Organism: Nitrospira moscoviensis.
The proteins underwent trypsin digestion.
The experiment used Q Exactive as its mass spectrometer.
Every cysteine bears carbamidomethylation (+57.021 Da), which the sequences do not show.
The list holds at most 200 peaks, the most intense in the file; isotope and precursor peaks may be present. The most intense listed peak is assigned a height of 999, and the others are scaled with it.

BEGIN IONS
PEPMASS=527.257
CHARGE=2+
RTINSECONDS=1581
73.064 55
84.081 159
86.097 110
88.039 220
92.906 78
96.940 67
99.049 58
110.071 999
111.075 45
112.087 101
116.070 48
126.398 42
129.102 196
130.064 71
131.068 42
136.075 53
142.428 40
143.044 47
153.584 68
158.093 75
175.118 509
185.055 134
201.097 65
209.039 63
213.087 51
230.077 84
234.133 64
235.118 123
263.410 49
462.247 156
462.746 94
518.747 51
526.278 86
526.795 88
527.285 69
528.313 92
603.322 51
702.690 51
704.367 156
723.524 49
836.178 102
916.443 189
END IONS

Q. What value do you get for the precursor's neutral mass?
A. By the relation M = (m/z − 1.00728) × 2, M is 1052.499 Da.

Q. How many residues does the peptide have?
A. Peptide length = 8 residues.

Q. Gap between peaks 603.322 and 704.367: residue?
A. The match is threonine (T): gap 101.045, residue mass 101.048.

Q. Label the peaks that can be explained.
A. imm H 110.071; y1 175.118; imm D 88.039; y7 916.443; y5 704.367; b2 235.118; imm L/I 86.097; imm R-NH3 112.087; y1-NH3 158.093; PD internal 213.087; parent-NH3 2+ 518.747; y4 603.322; imm H iso1 111.075

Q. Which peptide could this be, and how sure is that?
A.
#1 HPDTWLER - high, 99%

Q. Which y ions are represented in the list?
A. y1, y4, y5 and y7.

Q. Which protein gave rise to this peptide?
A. Plasmid stabilization system (NITMOv2_4748, A0A0K2GKG1), residues 89 to 96.

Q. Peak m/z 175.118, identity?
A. m/z: 175.118 | Ion: y1 | Description: the last residue (R), charge 1+

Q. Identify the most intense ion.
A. That's imm H at m/z 110.071, in other words the immonium ion of histidine.